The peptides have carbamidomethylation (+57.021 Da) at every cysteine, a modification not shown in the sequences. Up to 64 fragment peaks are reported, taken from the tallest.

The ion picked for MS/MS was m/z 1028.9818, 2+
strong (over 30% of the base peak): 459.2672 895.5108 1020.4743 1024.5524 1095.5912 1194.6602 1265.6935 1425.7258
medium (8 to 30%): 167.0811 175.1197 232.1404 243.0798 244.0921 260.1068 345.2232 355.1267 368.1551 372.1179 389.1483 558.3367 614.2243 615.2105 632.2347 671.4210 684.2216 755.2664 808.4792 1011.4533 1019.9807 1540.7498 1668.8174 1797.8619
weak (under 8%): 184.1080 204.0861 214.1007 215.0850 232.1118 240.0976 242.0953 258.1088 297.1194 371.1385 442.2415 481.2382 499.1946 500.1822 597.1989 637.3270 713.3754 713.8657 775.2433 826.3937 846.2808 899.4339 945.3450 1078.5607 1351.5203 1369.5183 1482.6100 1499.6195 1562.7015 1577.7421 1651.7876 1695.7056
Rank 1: QMEQDCAVAESHLVNIGR
ID confidence: high, 99%
PTMs: only the fixed ones
Precursor mass error: +1.2 ppm
Cleavages seen: 16 of 17
Taxon: Dreissena polymorpha
Neutral mass: 2055.949 Da
Explained peaks:
175.1197 → y1
232.1118 → a2
232.1404 → y2
240.0976 → EQ-18 internal
242.0953 → b2-18
243.0798 → b2-17
244.0921 → QD internal
258.1088 → EQ internal
260.1068 → b2
345.2232 → y3
371.1385 → b3-18
389.1483 → b3
442.2415 → y4-17
459.2672 → y4
499.1946 → b4-18
500.1822 → b4-17
558.3367 → y5
614.2243 → b5-18
615.2105 → b5-17
632.2347 → b5
671.4210 → y6
775.2433 → b6-17
808.4792 → y7
826.3937 → y15-17^2
846.2808 → b7-17
895.5108 → y8
899.4339 → y16^2
945.3450 → b8-17
1019.9807 → precursor-18^2
1020.4743 → precursor-17^2
1024.5524 → y9
1078.5607 → y10-17
1095.5912 → y10
1194.6602 → y11
1265.6935 → y12
1369.5183 → b12-17
1425.7258 → y13
1482.6100 → b13-17
1499.6195 → b13
1540.7498 → y14
1651.7876 → y15-17
1668.8174 → y15
1695.7056 → b15-17
1797.8619 → y16

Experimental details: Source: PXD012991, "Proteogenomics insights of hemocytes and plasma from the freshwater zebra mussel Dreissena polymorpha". Origin (species): Dreissena polymorpha. Proteins were subjected to digestion with trypsin. Instrument | Q Exactive.